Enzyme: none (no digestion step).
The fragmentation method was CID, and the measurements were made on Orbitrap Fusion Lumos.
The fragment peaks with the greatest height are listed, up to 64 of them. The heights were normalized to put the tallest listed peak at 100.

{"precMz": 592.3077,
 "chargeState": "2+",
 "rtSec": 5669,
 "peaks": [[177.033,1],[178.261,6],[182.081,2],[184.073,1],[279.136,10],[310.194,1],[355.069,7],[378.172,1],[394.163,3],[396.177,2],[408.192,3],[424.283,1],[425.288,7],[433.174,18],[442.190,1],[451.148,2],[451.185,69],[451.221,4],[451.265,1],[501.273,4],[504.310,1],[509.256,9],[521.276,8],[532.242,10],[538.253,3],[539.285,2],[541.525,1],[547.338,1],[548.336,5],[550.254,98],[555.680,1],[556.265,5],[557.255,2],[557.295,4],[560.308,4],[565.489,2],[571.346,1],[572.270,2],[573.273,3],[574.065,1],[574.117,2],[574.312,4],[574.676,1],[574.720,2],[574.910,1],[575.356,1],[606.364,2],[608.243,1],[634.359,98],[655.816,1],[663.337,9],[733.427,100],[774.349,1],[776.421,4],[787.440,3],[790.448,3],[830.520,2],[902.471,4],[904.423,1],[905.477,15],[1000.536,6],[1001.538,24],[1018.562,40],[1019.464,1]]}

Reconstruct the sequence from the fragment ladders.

Charge 2+ and m/z 592.3077 put the neutral mass of the precursor at 1182.601 Da.

y ions: C-terminus first, starting mass water plus a proton (19.018):
y2 279.136: +260.118 = a gap, perhaps L/I + M(+15.99), or P + Y
y3 394.163: +115.027 = D
y4 451.185: +57.022 = G
y5 550.254: +99.069 = V
y6 663.337: +113.083 = L/I
y7 776.421: +113.084 = L/I
From the last y ion to the whole peptide (MH+): 407.19 = an unresolved gap

Stepping through the b ions from the N-terminus, beginning from a proton (1.007):
b 408.192: +407.185 = an unresolved gap
b 521.276: +113.084 = L/I
b 634.359: +113.083 = L/I
b 733.427: +99.068 = V
b 790.448: +57.021 = G
b 905.477: +115.029 = D
b 1018.562: +113.085 = L/I
Spacing between the final b ion and MH+ minus water: 147.04 = M(+15.99)

Putting the steps together: <gap 407.185>LLVGDLM[Oxidation]. This is not a full sequence. Mass does not tell L from I, so L stands for either.

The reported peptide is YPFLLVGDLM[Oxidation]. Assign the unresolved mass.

YPF weighs 407.185, for the gap of 407.185.
Total: 1182.599 Da calculated, 1182.601 Da from the precursor.

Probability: 98%
Annotated peaks: y2 (279.136), y3 (394.163), b3 (408.192), y4-H2O (433.174), y4 (451.185), b4 (521.276), y5-H2O (532.242), y5 (550.254), prec-CH4SO^2 (560.308), a5 (606.364), b5 (634.359), y6 (663.337), b6 (733.427), y7 (776.421), b7 (790.448), b8 (905.477), b9 (1018.562)